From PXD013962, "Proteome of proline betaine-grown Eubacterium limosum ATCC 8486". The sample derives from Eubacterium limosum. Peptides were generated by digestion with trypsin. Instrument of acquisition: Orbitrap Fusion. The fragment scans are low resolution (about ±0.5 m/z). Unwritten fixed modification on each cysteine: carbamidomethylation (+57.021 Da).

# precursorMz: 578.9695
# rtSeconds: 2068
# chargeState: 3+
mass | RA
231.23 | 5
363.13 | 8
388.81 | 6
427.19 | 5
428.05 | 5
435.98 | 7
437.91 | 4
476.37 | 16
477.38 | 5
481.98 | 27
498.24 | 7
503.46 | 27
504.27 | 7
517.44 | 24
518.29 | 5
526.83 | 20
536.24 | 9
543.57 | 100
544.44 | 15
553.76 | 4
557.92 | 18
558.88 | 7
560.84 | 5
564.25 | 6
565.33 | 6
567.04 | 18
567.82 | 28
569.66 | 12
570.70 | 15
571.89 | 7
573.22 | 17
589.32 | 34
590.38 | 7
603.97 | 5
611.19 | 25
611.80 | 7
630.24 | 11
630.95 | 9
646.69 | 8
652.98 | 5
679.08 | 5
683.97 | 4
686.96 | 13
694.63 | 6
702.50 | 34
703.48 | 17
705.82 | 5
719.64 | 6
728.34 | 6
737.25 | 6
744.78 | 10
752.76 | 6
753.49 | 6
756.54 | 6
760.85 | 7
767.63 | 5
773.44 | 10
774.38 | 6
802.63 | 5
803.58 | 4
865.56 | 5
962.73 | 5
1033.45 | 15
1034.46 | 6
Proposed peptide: MVAELDNPYILITDK, 99%
Modifications: none
Chemical formula: C78H127N17O25S
Calculated mass: 1733.8910 Da
Precursor mass error: -2.5 ppm
Explained intensity: 36%
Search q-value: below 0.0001
Measured neutral mass: 1733.887 Da
Peak annotations: {"231.23": "b2", "363.13": "y3", "476.37": "y4", "477.38": "y4 13C", "481.98": "y8 2+", "517.44": "b9 2+", "573.22": "precursor-H2O 3+", "589.32": "y5", "590.38": "y5 13C", "630.24": "b11 2+", "652.98": "y11 2+", "686.96": "b12 2+", "702.50": "y6", "703.48": "y6 13C", "773.44": "b7", "774.38": "b7 13C", "802.63": "y14 2+", "865.56": "y7", "962.73": "y8", "1033.45": "b9", "1034.46": "b9 13C"}